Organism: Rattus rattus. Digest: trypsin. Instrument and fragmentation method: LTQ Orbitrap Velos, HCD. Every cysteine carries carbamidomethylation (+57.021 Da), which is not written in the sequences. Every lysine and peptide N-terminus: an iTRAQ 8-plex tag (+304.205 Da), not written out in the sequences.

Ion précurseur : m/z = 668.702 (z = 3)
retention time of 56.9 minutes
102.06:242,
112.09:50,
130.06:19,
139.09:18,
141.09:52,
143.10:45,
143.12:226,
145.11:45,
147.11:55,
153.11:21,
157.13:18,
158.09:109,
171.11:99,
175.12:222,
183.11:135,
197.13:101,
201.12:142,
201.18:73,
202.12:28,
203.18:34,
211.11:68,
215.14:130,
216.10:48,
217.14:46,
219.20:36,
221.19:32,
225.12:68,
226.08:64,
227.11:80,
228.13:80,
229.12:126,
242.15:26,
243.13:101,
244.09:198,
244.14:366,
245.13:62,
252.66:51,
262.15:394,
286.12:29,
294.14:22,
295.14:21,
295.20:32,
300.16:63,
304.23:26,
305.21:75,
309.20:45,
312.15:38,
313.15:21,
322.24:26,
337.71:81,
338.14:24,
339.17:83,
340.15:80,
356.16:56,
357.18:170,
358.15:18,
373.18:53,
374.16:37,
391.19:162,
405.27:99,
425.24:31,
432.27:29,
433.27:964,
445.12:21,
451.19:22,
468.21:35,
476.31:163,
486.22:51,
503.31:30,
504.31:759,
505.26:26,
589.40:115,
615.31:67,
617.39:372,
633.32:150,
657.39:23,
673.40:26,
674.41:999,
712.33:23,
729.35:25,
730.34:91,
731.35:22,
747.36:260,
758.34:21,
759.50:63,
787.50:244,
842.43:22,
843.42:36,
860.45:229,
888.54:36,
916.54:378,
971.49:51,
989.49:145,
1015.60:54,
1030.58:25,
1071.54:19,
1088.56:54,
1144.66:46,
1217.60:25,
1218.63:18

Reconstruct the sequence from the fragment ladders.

In neutral form, the 3+ precursor at m/z 668.702 has a mass of 2003.084 Da.

The y series goes from the C-terminus, and its starting value is water plus a proton (19.018):
y1 175.12: +156.10 = R
y2 262.15: +87.03 = S
y3 391.19: +129.04 = E
y5 633.32: +242.13 = possibly E + L/I
y6 747.36: +114.04 = N
y7 860.45: +113.09 = L/I
y8 989.49: +129.04 = E
y9 1088.56: +99.07 = V
y10 1217.60: +129.04 = E
From the last y ion up to MH+: 786.49 = a stretch of undetermined residues

b series, read from the N-terminus, starting from a proton (1.007):
b1 433.27: +432.26 = Q with the terminal +304.21
b2 504.31: +71.04 = A
b3 617.39: +113.08 = L/I
b4 674.41: +57.02 = G
b5 787.50: +113.09 = L/I
b6 916.54: +129.04 = E
b7 1015.60: +99.06 = V
b8 1144.66: +129.06 = E

Putting the steps together: QALGLEVELN<gap 242.13>ESR. This is not a full sequence. Any L could be I.

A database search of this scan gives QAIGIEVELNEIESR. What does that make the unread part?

242.13: EI, 242.127 by calculation
Its calculated mass is 2003.084 Da, and the precursor gives 2003.084.

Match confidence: high
Assigned peaks: imm(E) (102.06), imm(R-NH3) (112.09), IG-CO internal (143.12), y1-NH3 (158.09), IG internal (171.11), y1 (175.12), EV-CO internal (201.12), EV-H2O internal (211.11), IE-CO internal (215.14), NE-CO internal (216.10), IE-H2O internal (225.12), NE-H2O internal (226.08), LN internal (228.13), EV internal (229.12), AIG internal (242.15), IE internal (243.13), NE internal (244.09), y2-H2O (244.14), y2-NH3 (245.13), y2 (262.15), GIE internal (300.16), intact tag (305.21), ELN-H2O internal (339.17), ELN internal (357.18), y3-H2O (373.18), y3-NH3 (374.16), y3 (391.19), a1 (405.27), b1 (433.27), a2 (476.31), ELNE internal (486.22), b2 (504.31), a3 (589.40), y5-H2O (615.31), b3 (617.39), y5 (633.32), b4-NH3 (657.39), b4 (674.41), y6-H2O (729.35), y6-NH3 (730.34), y6-NH3 iso1 (731.35), y6 (747.36), a5 (759.50), b5 (787.50), y7-H2O (842.43), y7-NH3 (843.42), y7 (860.45), a6 (888.54), b6 (916.54), y8-H2O (971.49), y8 (989.49), b7 (1015.60), y9-NH3 (1071.54), y9 (1088.56), b8 (1144.66), y10 (1217.60)